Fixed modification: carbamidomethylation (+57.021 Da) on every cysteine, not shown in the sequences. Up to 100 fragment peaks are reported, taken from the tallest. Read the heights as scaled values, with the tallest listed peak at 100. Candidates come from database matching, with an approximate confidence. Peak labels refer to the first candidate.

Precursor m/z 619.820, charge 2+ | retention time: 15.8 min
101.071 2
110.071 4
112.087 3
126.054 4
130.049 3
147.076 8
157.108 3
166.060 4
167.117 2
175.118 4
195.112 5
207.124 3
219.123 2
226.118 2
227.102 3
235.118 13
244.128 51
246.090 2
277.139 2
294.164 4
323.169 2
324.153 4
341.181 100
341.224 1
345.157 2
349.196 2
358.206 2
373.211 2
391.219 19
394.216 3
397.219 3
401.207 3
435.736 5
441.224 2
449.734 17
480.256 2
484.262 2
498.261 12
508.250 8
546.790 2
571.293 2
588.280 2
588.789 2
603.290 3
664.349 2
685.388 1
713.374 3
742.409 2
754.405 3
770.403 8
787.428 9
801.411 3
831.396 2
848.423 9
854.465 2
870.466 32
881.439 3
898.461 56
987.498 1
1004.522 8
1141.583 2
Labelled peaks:
101.071 → Q immonium
110.071 → H immonium
112.087 → R-17 immonium
130.049 → y(1)-17
147.076 → y(1)
167.117 → int. PP-28
195.112 → int. PP
207.124 → a(2)
226.118 → y(2)-18
227.102 → y(2)-17
235.118 → b(2)
244.128 → y(2)
294.164 → int. HR
323.169 → y(3)-18
324.153 → y(3)-17
341.181 → y(3)
373.211 → b(3)-18
391.219 → b(3)
441.224 → b(8)-17(2+)
449.734 → b(8)(2+)
498.261 → b(9)(2+)
508.250 → int. PPQGQ
546.790 → b(10)(2+)
571.293 → y(10)(2+)
742.409 → a(7)
770.403 → b(7)
831.396 → y(8)-17
848.423 → y(8)
870.466 → a(8)
881.439 → b(8)-17
898.461 → b(8)
987.498 → y(9)-17
1004.522 → y(9)
1141.583 → y(10)
Top candidate: PHRPPQGQPPQ (prob. 0.90)
Chemical formula: C54H83N19O15 | Explained intensity: 84% | Bonds covered: 7 of 10 | Precursor neutral mass: 1237.625 Da | Residues whose order the peaks leave open: P4-G7

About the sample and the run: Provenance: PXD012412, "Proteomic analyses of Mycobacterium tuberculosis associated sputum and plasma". Species listed for the study: Mycobacterium tuberculosis and Homo sapiens. Experimental condition: extract: FASP tryptic digest. Proteolysis was carried out with trypsin. Peptides were fragmented with HCD and the spectra were recorded on Q Exactive.